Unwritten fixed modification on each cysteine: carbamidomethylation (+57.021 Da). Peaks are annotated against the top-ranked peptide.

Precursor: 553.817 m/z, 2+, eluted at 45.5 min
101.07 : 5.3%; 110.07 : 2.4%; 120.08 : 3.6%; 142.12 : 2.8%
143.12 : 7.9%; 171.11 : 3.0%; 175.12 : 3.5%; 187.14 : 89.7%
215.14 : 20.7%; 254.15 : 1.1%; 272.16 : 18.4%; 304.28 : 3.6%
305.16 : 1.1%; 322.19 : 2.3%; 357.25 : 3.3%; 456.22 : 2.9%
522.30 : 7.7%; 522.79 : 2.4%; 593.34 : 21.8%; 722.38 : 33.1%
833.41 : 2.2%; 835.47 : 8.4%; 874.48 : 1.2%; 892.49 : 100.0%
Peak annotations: 175.12 y1 +R | 322.19 y2 +F | 522.30 y4 +SI | 593.34 y5 +A | 722.38 y6 +E | 835.47 y7 +L | 892.49 y8 +G | 215.14 b2 +TL | 272.16 b3 +G | 305.16 y2-NH3 | 874.48 y8-H2O | 254.15 b3-H2O | 187.14 a2 | 143.12 internal LG-CO | 171.11 internal LG | 120.08 immonium F
Candidate: TLGLEASIFR
Reliability: confident
Modified residues: none; Calculated mass: 1105.6132 Da; Backbone bonds with an ion: 7 of 9; Source protein: Zinc finger protein 283 (ZNF283, Q8N7M2); Organism: Homo sapiens; Neutral mass: 1105.619 Da

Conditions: The sample material stems from Homo sapiens. Sample conditions: strain: U2OS; material: cells; method: Q Exactive HF; fraction: F5. The proteins were cleaved with trypsin. Dissociation method: HCD.